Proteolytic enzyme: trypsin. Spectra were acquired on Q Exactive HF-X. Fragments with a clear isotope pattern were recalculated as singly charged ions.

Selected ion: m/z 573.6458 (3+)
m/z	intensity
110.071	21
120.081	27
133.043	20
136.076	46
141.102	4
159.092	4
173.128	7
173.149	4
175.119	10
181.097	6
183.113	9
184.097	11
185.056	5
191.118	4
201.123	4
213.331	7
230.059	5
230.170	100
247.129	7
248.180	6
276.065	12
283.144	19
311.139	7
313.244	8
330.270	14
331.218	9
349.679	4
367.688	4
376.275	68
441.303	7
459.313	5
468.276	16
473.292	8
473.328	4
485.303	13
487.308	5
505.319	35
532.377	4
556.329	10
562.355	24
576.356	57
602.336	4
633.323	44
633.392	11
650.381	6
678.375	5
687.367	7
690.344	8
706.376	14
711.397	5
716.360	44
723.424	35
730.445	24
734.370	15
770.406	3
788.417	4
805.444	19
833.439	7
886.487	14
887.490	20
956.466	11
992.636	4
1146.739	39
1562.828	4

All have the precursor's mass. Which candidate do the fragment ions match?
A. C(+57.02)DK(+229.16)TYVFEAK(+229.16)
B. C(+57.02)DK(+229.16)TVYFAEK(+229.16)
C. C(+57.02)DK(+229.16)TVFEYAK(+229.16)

Answer: B

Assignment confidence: 99%
What each peak is:
376.28  y1
505.32  y2
576.36  y3
723.42  y4
886.49  y5
276.07  b2
633.32  b3
734.37  b4
367.69  b4^2+
833.44  b5
487.31  y2-H2O
716.36  b4-H2O
133.04  a1
706.38  a4
805.44  a5
173.13  TV-CO internal
183.11  TV-H2O internal
201.12  TV internal
283.14  YF-CO internal
311.14  YF internal
441.30  K(+229.16)T-H2O internal
459.31  K(+229.16)T internal
473.29  DK(+229.16) internal
120.08  immonium F
136.08  immonium Y
230.17  whole tag